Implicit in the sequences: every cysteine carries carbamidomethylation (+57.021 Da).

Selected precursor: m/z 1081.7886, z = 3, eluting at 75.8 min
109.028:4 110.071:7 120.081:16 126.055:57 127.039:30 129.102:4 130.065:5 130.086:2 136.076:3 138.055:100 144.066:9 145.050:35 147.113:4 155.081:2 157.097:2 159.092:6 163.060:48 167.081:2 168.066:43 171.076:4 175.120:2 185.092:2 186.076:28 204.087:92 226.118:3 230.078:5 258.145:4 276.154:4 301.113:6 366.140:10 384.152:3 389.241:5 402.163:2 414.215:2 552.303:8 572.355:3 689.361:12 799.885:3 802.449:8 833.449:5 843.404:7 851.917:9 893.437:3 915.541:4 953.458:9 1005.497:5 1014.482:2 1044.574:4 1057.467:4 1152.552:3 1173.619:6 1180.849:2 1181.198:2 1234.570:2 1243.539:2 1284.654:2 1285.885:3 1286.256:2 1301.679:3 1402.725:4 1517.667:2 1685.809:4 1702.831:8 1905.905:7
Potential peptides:
#1 DN[+1540.5285]ATQEEILHYLEK [0.90]
Error: -1.7 ppm; Share of listed intensity explained: 61%; Protein's organism: Mus musculus; Neutral mass: 3242.344 Da; Stretches of unproven order: D1-N2
Peak identities: 110.071: imm(H), 129.102: y1-H2O, 130.086: y1-NH3, 136.076: imm(Y), 138.055: oxonium HexNAc fragment, 144.066: oxonium HexNAc fragment, 147.113: y1, 168.066: oxonium HexNAc-2H2O, 186.076: oxonium HexNAc-H2O, 204.087: oxonium HexNAc, 230.078: b2, 258.145: y2-H2O, 276.154: y2, 301.113: b3, 366.140: oxonium HexHexNAc, 384.152: b4-H2O, 389.241: y3, 402.163: b4, 414.215: internal LHY, 552.303: y4, 689.361: y5, 802.449: y6, 851.917: Y0++, 915.541: y7, 953.458: Y1++, 1014.482: b9, 1044.574: y8, 1173.619: y9, 1284.654: y10-NH3, 1301.679: y10, 1402.725: y11, 1702.831: Y0, 1905.905: Y1

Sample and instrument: The sample is from Mus musculus. Tissue proteins digested, glycopeptides enriched and desialylated (sialidase), optionally fractionated on ODS; analysed on monolithic column nanoLC with LTQ Orbitrap Velos, data-dependent HCD. The sample: material: spleen. The protease used was trypsin. The measurements were made on LTQ Orbitrap Velos.